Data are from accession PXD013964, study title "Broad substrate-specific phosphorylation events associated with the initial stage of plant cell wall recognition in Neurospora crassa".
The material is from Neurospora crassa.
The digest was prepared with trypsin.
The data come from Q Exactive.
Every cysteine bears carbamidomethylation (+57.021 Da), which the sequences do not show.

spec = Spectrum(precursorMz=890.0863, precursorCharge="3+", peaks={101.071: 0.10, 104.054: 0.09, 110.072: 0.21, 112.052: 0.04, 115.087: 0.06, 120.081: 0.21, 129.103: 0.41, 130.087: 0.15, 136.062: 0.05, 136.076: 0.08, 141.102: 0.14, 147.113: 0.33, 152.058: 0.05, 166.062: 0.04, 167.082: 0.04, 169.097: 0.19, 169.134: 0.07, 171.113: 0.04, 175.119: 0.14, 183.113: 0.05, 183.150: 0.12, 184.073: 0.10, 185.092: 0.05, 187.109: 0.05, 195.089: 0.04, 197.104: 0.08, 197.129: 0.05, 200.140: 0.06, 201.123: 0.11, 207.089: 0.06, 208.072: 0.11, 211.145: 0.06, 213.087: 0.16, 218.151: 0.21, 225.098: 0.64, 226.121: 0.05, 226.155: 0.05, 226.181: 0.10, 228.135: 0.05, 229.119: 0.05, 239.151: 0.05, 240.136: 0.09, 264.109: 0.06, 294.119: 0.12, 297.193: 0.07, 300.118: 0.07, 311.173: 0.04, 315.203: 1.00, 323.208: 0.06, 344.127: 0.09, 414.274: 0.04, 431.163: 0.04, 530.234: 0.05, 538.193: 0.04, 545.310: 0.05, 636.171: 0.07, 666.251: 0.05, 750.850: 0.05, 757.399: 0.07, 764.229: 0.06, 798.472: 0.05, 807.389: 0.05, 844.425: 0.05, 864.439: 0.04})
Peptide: SHS(ph)EDQPREPIQGGLLSPDMVPAK
Certainty: very likely, 95%
Other possibilities: S(ph)HSEDQPREPIQGGLLSPDMVPAK - long shot, 5%
Modifications: phosphorylation on S3
Molecular formula: C110H179N32O41PS
Monoisotopic mass: 2667.2364 Da
Matched intensity: 76%
Backbone bonds with an ion: 10 of 23
Protein match: non-specific serine/threonine protein kinase (stk-31, Q7S6A6)
Observed mass: 2667.237 Da
Residues the ladder does not order: S1-H2, S3-D5, P7-L16, P18-D19
Peaks accounted for, assuming the first:
101.071	Q immonium
104.054	M immonium
110.072	H immonium
129.103	y1-18
130.087	y1-17
141.102	int. PA-28
147.113	y1
167.082	int. SP-18
169.097	int. PA
169.134	int. VP-28
171.113	int. GL
183.150	int. PI-28
185.092	int. SP
197.104	a2
197.129	int. VP
200.140	y2-18
201.123	y2-17
207.089	b2-18
211.145	int. PI
213.087	int. PD
218.151	y2
225.098	b2
226.121	int. QP
228.135	int. GGL
294.119	b3-98
297.193	y3-18
300.118	int. SPD
315.203	y3
344.127	int. PDM
414.274	y4
431.163	int. SPDM
538.193	b5-98
545.310	y5
636.171	b5
666.251	b6-98
750.850	b14-98(2+)
757.399	y7
764.229	b6
807.389	b15-98(2+)
844.425	y8